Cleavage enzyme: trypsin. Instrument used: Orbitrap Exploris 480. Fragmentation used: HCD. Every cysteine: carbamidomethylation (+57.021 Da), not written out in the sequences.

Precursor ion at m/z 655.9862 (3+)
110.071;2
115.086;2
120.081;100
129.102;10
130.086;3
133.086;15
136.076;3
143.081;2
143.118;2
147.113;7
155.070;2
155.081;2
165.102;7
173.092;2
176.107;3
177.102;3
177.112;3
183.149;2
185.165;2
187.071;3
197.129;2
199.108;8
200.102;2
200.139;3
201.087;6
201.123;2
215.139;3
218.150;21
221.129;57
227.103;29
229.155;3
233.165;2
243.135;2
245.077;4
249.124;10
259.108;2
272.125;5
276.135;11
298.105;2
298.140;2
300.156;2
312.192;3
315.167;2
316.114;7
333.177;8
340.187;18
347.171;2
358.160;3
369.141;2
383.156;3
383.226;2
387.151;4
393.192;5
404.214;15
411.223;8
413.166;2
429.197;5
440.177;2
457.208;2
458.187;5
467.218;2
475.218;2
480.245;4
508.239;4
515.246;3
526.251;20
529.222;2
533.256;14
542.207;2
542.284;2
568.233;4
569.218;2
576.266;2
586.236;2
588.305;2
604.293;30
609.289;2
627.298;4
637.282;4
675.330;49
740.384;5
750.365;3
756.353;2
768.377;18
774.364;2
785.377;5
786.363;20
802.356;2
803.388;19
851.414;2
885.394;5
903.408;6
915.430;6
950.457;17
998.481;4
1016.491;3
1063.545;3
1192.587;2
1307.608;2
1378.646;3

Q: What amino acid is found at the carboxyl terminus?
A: Lysine, i.e. K.

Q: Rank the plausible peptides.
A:
  TFPEIADELFQAAEADAK, 99%

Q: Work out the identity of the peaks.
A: 147.113 [y1] | 218.150 [y2] | 333.177 [y3] | 404.214 [y4] | 533.256 [y5] | 604.293 [y6] | 675.330 [y7] | 803.388 [y8] | 950.457 [y9] | 1063.545 [y10] | 1192.587 [y11] | 1307.608 [y12] | 1378.646 [y13] | 249.124 [b2] | 475.218 [b4] | 588.305 [b5] | 774.364 [b7] | 903.408 [b8] | 1016.491 [b9] | 129.102 [y1-H2O] | 130.086 [y1-NH3] | 200.139 [y2-H2O] | 201.123 [y2-NH3] | 315.167 [y3-H2O] | 515.246 [y5-H2O] | 785.377 [y8-H2O] | 786.363 [y8-NH3] | 393.192 [y8-H2O 2+] | 467.218 [y9-NH3 2+] | 457.208 [b4-H2O] | 756.353 [b7-H2O] | 885.394 [b8-H2O] | 998.481 [b9-H2O] | 221.129 [a2] | 115.086 [AA-CO internal] | 143.081 [AA internal] | 173.092 [AE-CO internal] | 187.071 [AD internal] | 199.108 [PE-CO internal] | 200.102 [QA internal] | 201.087 [AE internal] | 215.139 [EI-CO internal] | 227.103 [PE internal] | 243.135 [EI internal] | 245.077 [DE internal] | 272.125 [AAE internal] | 276.135 [FQ internal] | 298.105 [ADE-H2O internal] | 300.156 [IAD internal] | 316.114 [ADE internal] | 340.187 [PEI internal] | 347.171 [FQA internal] | 358.160 [DEL internal] | 387.151 [AEAD internal] | 411.223 [PEIA internal] | 429.197 [EIAD internal] | 526.251 [PEIAD internal] | 120.081 [Imm-F]

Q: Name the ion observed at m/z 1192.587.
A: The peak at m/z 1192.587 is assigned to y11, which represents the last 11 residues (ELFQAAEADAK), charge 1+.

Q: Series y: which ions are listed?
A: y1, y2, y3, y4, y5, y6, y7, y8, y9, y10, y11, y12 and y13.

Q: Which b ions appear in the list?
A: b2, b4, b5, b7, b8 and b9.

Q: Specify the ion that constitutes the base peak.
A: What appears at m/z 120.081 is Imm-F, namely the immonium ion of phenylalanine.